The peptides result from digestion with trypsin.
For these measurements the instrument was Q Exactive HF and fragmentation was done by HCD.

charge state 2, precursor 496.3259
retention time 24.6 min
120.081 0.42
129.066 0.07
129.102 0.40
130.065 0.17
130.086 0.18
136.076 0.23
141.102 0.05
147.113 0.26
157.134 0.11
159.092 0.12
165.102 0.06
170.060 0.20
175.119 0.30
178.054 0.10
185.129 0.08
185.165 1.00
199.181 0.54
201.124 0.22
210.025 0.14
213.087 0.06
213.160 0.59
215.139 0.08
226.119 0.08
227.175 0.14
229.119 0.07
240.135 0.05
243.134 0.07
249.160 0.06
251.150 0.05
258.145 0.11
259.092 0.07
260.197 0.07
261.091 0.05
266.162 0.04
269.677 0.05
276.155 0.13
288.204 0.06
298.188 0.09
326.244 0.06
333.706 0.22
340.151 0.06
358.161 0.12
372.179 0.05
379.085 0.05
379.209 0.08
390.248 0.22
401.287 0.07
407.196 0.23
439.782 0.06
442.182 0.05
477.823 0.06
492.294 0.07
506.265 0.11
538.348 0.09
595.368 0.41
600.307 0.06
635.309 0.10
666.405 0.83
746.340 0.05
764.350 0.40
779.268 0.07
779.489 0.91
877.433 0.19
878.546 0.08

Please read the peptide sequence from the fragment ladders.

Precursor m/z 496.3259 at 2+ works out to 990.637 Da neutral mass.

Take water plus a proton (19.018) as the start and read the y series from the C-terminus:
y1 175.119: +156.101 = R
y2 288.204: +113.085 = L/I
y3 401.287: +113.083 = L/I
y4 538.348: +137.061 = H
y5 595.368: +57.020 = G
y6 666.405: +71.037 = A
y7 779.489: +113.084 = L/I
Mass difference, last y ion to MH+: 212.16 = possibly L/I + V

b ions: N-terminus first, starting mass one proton (1.007):
b2 213.160: +212.153 = possibly L/I + V
b3 326.244: +113.084 = L/I

So far the sequence reads {212.153}LAGHLLR, with masses in place of the unread parts. Mass does not tell L from I, so L stands for either.

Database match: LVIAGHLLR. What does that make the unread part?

LV accounts for the 212.153 gap (calc. 212.152).
Whole peptide: calculated 990.634 Da, measured 990.637.

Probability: 99%
Labelled peaks:
175.119: y1
288.204: y2
401.287: y3
538.348: y4
269.677: y4^2+
595.368: y5
298.188: y5^2+
666.405: y6
333.706: y6^2+
779.489: y7
390.248: y7^2+
439.782: y8^2+
213.160: b2
326.244: b3
185.165: a2
129.066: int(AG)
157.134: int(IA-CO)
185.129: int(IA)
251.150: int(HL)
379.209: int(IAGH)
Probably co-isolated: ILEEVMEK [z=2] - y1 147.113, b2 227.175, y2 276.155, y3 407.196, y4 506.265, y5 635.309, y6 764.350, y7 877.433